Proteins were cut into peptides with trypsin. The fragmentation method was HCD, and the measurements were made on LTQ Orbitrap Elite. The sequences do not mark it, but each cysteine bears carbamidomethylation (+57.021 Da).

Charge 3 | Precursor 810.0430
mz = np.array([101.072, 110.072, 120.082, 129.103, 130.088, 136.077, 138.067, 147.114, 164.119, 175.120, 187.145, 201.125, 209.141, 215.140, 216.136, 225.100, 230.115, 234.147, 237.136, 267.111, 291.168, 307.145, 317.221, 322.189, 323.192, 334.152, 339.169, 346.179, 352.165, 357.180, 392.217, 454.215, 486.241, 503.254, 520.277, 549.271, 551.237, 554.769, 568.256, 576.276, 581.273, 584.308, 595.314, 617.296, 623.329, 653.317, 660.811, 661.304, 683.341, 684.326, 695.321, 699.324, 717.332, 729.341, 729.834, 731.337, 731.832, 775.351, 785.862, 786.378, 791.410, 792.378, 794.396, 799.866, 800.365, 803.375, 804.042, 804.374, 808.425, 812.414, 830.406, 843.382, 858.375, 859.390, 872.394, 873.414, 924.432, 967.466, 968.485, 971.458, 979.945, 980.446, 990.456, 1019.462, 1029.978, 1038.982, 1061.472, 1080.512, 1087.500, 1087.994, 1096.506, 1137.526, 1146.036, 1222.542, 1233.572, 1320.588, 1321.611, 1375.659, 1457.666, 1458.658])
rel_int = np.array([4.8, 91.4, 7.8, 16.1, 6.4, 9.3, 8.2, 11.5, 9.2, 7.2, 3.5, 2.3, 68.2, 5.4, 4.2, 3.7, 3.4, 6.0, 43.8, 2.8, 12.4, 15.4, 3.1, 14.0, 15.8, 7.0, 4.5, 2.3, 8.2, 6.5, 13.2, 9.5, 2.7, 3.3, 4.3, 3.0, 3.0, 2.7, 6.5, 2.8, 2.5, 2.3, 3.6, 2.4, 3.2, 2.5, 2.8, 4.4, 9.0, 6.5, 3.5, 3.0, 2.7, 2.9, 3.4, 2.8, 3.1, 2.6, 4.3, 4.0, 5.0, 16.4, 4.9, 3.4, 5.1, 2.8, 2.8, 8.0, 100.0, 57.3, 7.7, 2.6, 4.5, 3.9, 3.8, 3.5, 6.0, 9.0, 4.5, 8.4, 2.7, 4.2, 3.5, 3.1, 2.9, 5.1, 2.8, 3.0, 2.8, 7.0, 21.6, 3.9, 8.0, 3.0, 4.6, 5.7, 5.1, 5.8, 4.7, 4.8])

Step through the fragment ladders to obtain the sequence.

The precursor ion (m/z 810.0430, charge 3+) has a neutral mass of 2427.107 Da.

y ions, from the C-terminus, starting at water plus a proton (19.018):
y1 147.114: +128.096 = K
y2 234.147: +87.033 = S
y3 291.168: +57.021 = G
y4 392.217: +101.049 = T
y5 520.277: +128.060 = Q
y6 683.341: +163.064 = Y
y7 830.406: +147.065 = F
y8 967.466: +137.060 = H
y9 1096.506: +129.040 = E
y10 1233.572: +137.066 = H
y11 1320.588: +87.016 = S
y12 1457.666: +137.078 = H
Gap between the last y ion and the whole peptide (MH+): 970.45 = a gap (residues unknown)

From a start of one proton (1.007), the b ions read from the N-terminal end:
b2 237.136: +236.129 = maybe H + V; order not shown
b3 352.165: +115.029 = D
b5 581.273: +229.108 = maybe Q + T; order not shown
b? 695.321: +114.048 = perhaps N, or G + G
b? 858.375: +163.054 = Y
b? 971.458: +113.083 = L/I

Combined: <236.129>D<229.108><114.048>YLHSHEHFYQTGSK. These steps give only the mass of each gap. Any L could be I.

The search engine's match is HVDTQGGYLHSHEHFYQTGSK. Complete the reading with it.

236.129: HV, 236.127 by calculation
229.108: TQ, 229.106 by calculation
114.048: GG, 114.043 by calculation
The whole peptide comes to 2427.099 Da, against 2427.107 measured.

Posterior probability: 0.99
Assigned peaks:
110.072	H immonium
209.141	a2
812.414	y7-H2O
237.136	b2
1096.506	y9
129.103	y1-H2O
392.217	y4
291.168	y3
147.114	y1
136.077	Y immonium
967.466	y8
683.341	y6
971.458	b9
352.165	b3
804.374	parent-NH3+++
1146.036	y20++
120.082	F immonium
830.406	y7
334.152	b3-H2O
1087.994	y19-NH3++
130.088	y1-NH3
234.147	y2
924.432	y16++
1320.588	y11
800.365	b14++ isotope
1038.982	y18++
1458.658	y12 isotope
101.072	Q immonium
1457.666	y12
1233.572	y10
858.375	b8
785.862	y13++
520.277	y5
216.136	y2-H2O
980.446	y17-NH3++ isotope
1137.526	y20-NH3++
225.100	internal HS
873.414	b15++
695.321	b7
799.866	b14++
230.115	internal TQ
503.254	y5-NH3
551.237	internal HEHF
1029.978	y18-H2O++
729.341	y12++
731.337	b13++
267.111	internal HE
1087.500	y19-H2O++
804.042	parent-H2O+++
660.811	y11++
554.769	b10++
979.945	y17-NH3++
486.241	b9++
581.273	b5
617.296	y10++